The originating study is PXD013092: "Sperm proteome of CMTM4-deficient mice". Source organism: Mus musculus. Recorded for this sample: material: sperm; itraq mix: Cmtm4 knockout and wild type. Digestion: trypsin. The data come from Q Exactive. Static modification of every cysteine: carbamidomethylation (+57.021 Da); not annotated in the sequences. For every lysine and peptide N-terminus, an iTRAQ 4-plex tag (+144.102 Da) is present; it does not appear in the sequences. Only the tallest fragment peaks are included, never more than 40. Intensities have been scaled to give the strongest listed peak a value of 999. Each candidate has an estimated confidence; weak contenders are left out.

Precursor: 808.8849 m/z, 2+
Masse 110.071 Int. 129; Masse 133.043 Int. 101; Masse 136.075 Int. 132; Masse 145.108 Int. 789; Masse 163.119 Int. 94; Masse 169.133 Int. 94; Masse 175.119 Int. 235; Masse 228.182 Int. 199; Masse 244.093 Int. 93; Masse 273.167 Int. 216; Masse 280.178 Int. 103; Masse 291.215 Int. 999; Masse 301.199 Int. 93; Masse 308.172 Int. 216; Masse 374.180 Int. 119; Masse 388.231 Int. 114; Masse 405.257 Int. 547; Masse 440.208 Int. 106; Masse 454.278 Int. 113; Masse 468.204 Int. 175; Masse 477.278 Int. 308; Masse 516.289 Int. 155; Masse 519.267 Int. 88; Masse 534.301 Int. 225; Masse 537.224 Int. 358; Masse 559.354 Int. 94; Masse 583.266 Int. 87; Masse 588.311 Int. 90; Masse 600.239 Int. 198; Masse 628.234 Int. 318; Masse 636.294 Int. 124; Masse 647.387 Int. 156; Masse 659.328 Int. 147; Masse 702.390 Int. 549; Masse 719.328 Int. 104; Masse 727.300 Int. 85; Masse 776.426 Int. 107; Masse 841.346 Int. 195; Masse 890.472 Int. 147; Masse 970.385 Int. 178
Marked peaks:
291.22,y1
405.26,y2
534.30,y3
647.39,y4
776.43,y5
890.47,y6
308.17,b1
468.20,b2
628.23,b3
727.30,b4
841.35,b5
970.39,b6
388.23,y2-NH3
516.29,y3-H2O
280.18,a1
440.21,a2
600.24,a3
244.09,int NE
133.04,imm(C(cam))
136.08,imm(Y)
145.11,whole tag
ID: YCCVNELENK
Posterior probability: 99%
PTMs: only the fixed ones
Chemical formula: C62[13C]6H109N17[15N]2O22S2
Calculated mass: 1615.7578 Da
Intensity explained: 61%
Protein match: Beta-defensin 20 (Defb20, Q30KP3)
Position in protein: 51-60
Precursor neutral mass: 1615.755 Da
Residues the ladder does not order: none